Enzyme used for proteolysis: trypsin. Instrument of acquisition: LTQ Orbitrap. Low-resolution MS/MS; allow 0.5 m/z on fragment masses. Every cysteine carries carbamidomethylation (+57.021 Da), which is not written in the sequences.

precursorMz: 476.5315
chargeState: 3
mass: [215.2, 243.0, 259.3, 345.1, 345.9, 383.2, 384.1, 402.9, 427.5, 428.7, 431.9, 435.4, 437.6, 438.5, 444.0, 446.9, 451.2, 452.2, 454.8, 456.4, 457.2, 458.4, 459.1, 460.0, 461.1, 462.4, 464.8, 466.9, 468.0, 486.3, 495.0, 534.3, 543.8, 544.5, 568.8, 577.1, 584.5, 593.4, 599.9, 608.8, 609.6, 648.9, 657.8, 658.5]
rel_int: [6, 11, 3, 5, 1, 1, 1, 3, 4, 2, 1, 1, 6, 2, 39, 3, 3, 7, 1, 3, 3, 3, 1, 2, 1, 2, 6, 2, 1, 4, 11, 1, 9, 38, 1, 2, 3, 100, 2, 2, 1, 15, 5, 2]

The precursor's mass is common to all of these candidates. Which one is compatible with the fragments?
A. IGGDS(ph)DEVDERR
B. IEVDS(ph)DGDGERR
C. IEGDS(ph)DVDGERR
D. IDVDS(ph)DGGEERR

Answer: B

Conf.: confident
Ion assignments:
| m/z | ion |
|---|---|
| 345.1 | y6²⁺ |
| 402.9 | y7²⁺ |
| 486.3 | y8²⁺ |
| 543.8 | y9²⁺ |
| 593.4 | y10²⁺ |
| 657.8 | y11²⁺ |
| 243.0 | b2 |
| 456.4 | b8²⁺ |
| 495.0 | y9-H3PO4²⁺ |
| 608.8 | y11-H3PO4²⁺ |
| 648.9 | y11-H2O²⁺ |
| 215.2 | a2 |
| 444.0 | prec-H3PO4³⁺ |